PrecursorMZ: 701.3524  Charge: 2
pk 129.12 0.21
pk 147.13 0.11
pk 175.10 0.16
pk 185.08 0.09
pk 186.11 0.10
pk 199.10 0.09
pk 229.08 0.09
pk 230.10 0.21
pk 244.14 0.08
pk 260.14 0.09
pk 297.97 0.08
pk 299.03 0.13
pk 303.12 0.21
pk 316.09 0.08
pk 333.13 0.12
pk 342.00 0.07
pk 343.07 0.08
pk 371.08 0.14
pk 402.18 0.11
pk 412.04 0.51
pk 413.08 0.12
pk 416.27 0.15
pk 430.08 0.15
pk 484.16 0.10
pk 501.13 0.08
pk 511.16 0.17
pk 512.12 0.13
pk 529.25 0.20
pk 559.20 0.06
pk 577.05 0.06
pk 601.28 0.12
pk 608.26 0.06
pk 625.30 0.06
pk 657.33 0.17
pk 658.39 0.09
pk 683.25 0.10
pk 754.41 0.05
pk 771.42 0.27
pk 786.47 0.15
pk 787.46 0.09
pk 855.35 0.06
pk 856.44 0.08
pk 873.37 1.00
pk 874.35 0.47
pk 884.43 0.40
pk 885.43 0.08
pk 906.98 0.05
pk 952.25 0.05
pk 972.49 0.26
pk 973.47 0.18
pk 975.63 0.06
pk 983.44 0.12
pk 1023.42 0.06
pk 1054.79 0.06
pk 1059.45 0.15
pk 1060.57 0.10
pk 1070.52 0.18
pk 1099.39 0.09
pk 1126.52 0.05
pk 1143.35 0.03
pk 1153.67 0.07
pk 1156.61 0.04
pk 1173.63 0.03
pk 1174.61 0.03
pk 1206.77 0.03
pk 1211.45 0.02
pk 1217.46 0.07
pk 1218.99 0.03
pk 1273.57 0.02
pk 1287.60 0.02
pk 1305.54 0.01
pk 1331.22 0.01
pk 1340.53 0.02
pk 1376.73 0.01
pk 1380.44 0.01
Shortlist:
  [Acetyl]-ADNSVSEQLLQR, probability 99%
Mods: acetylation on the N-terminus | Error: +0.5 ppm | Intensity explained: 52% | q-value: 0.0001 | Protein's organism: Xenopus laevis | Order not fixed by the main ion series: A1-D2, Q8-L9
Marked peaks: y1 = 175.10, b2 = 229.08, y2 = 303.12, b3 = 343.07, a4 = 402.18, b4-H2O = 412.04, y3 = 416.27, b4 = 430.08, a5 = 501.13, b5-H2O = 511.16, y4 or b5 = 529.25, y5 = 657.33, y5 M+1 = 658.39, y6 = 786.47, y6 M+1 = 787.46, y7 = 873.37, y7 M+1 = 874.35, y8 = 972.49, y8 M+1 = 973.47, y9 = 1059.45, y9 M+1 = 1060.57, b10 = 1099.39, y10-NH3 = 1156.61, y10 = 1173.63

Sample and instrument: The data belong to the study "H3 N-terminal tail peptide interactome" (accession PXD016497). The sample comes from Xenopus laevis. Conditions of this sample: material: egg extract; extract: biotinylated H3.3 N-terminal tail peptide pull-down, streptavidin beads. Enzymatic digestion was performed using trypsin. Instrument: Orbitrap Fusion; fragmentation: HCD. The fragment scans are low resolution (about ±0.5 m/z).